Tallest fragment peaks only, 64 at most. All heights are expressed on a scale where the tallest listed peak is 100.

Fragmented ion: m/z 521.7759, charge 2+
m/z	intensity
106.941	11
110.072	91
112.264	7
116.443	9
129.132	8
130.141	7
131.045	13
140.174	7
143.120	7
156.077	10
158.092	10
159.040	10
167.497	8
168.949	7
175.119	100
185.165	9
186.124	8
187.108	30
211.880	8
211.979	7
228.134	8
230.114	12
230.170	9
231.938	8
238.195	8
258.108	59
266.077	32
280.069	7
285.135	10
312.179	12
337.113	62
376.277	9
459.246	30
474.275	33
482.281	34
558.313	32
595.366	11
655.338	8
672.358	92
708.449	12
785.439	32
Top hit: (carb)-DVINVFHR
Assignment confidence: firm
Molecular formula: C46H71N15O13
Precursor error: +1.6 ppm
Bond coverage: 7 of 7
Organism: Homo sapiens
Ion assignments: y1 = 175.119, y2 = 312.179, y3 = 459.246, y4 = 558.313, y5 = 672.358, y6 = 785.439, b1 = 159.040, b2 = 258.108, y1-NH3 = 158.092, y5-NH3 = 655.338, a1 = 131.045, a2 = 230.114, internal IN = 228.134, internal FH = 285.135, internal INVF = 474.275, immonium H = 110.072

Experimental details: The sample comes from Homo sapiens. Sample details: strain: U1810; material: lung cancer cell line cells; time: 32 h after transfection; method: TMT-10plex, HiRIEF, Q Exactive. The proteins had been digested by trypsin. Frag. method: HCD.